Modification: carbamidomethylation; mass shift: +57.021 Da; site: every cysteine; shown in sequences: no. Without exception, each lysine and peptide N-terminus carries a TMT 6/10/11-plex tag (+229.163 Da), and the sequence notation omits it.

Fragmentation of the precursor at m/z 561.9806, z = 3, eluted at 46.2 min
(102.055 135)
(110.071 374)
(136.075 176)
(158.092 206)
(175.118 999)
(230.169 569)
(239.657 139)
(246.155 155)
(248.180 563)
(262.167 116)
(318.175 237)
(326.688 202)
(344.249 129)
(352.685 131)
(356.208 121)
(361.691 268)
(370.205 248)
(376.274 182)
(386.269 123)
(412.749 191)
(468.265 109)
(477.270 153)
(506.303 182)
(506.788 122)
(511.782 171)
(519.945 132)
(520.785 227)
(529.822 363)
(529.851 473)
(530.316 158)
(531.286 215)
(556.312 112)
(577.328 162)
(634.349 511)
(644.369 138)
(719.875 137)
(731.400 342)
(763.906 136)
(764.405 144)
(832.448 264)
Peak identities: y1 +R = 175.118, y4 +NLE = 531.286, y5 +L = 644.369, y6 +S = 731.400, y7 +T = 832.448, b1 +R = 386.269, b2^2+ +H = 262.167, b3^2+ +E = 326.688, b4^2+ +S = 370.205, b6^2+ +LT = 477.270, b7^2+ +S = 520.785, b8^2+ +L = 577.328, b9^2+ +N = 634.349, y1-NH3 = 158.092, b2-NH3 = 506.303, b3-NH3^2+ = 318.175, b4-NH3^2+ = 361.691, b6-H2O^2+ = 468.265, b7-H2O^2+ = 511.782, immonium E = 102.055, immonium H = 110.071, tag ion = 230.169
Call: RHESLTSLNLER (prob. 99%)
Precursor mass error: -4.0 ppm | Bonds covered: 10 of 11 | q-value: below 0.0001 | Source protein: Protein FAM162A (Fam162a, Q9D6U8) | Position in protein: 129-140 | Protein's organism: Mus musculus

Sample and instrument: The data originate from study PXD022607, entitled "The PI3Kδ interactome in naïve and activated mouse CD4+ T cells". The origin of the sample is Mus musculus. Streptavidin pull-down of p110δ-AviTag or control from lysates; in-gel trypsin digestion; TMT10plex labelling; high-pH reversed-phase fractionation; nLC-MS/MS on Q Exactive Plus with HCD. Sample details: material: CD4+ T cell blasts; extract: streptavidin affinity purification; mixed: p110δ-AviTag vs control pull-down, unstimulated vs TCR-stimulated. The protein sample was treated with trypsin for digestion. Run on Q Exactive Plus, fragmented with HCD.